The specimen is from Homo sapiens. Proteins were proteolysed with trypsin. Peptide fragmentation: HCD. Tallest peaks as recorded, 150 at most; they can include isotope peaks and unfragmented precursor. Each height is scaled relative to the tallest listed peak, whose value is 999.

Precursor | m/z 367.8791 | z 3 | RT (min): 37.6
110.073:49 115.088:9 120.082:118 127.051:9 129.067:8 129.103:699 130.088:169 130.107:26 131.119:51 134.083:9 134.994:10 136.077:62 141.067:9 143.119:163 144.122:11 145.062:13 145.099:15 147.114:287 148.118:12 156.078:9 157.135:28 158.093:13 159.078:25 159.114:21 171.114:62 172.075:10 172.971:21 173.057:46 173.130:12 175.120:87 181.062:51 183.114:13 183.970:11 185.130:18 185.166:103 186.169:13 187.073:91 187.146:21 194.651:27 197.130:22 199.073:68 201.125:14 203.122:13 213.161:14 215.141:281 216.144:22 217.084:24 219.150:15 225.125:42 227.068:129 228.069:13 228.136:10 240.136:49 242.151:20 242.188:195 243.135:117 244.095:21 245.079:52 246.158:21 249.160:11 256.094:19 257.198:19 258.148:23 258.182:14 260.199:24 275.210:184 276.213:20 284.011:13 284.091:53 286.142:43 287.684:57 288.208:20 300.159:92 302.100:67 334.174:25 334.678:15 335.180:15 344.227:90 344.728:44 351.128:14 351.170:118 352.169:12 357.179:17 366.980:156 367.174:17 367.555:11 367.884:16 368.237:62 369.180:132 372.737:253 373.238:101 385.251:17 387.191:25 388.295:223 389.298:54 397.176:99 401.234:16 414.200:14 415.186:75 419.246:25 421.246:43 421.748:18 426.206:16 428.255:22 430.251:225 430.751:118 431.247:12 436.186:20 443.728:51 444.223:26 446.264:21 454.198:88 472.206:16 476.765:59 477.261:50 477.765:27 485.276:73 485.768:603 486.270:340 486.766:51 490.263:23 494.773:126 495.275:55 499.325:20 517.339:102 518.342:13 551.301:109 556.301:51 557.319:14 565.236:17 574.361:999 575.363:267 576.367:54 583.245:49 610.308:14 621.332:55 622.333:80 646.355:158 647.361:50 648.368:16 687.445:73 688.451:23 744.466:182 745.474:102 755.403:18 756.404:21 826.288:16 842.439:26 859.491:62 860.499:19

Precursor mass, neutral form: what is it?
The expression (m/z − 1.00728) × 3 evaluates to 1100.615 Da.

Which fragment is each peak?
y_1-H2O = 129.103; y_1-NH3 = 130.088; y_1-H2O isotope = 130.107; int GL-CO = 143.119; int GL-CO isotope = 144.122; int DG-CO = 145.062; y_1 = 147.114; y_1 isotope = 148.118; int GE-CO = 159.078; int GL = 171.114; int DG = 173.057; int GE = 187.073; y_3 2+ = 194.651; a_2 = 215.141; a_2 isotope = 216.144; int Q[Deamidated]D-CO = 217.084; b_2-H2O = 225.125; int GLG = 228.136; int LK = 242.188; b_2 = 243.135; int Q[Deamidated]D = 245.079; y_2-H2O = 257.198; y_2-NH3 = 258.182; y_2 = 275.210; y_2 isotope = 276.213; int DGL = 286.142; y_5 2+ = 287.684; int LGE = 300.159; int Q[Deamidated]DG = 302.100; y_6 2+ = 344.227; y_6 2+ isotope = 344.728; int GLGE = 357.179; y_7 2+ = 372.737; y_7 2+ isotope = 373.238; a_4 = 387.191; y_3 = 388.295; y_3 isotope = 389.298; b_4-H2O = 397.176; b_4 = 415.186; y_8-H2O 2+ = 421.246; y_8-H2O 2+ isotope = 421.748; int GELK = 428.255; y_8 2+ = 430.251; y_8 2+ isotope = 430.751; y_9-H2O 2+ = 485.768; y_9-H2O 2+ isotope = 486.270; y_9 2+ = 494.773; y_9 2+ isotope = 495.275; y_4-H2O = 499.325; y_4 = 517.339; y_4 isotope = 518.342; y_5 = 574.361; y_5 isotope = 575.363; y_5 2nd isotope = 576.367; y_6 = 687.445; y_6 isotope = 688.451; y_7 = 744.466; y_7 isotope = 745.474; y_8 = 859.491; y_8 isotope = 860.499

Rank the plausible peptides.
IQ[Deamidated]DGLGELKK
Assignment confidence: firm

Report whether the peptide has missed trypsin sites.
1, C-terminal to K9.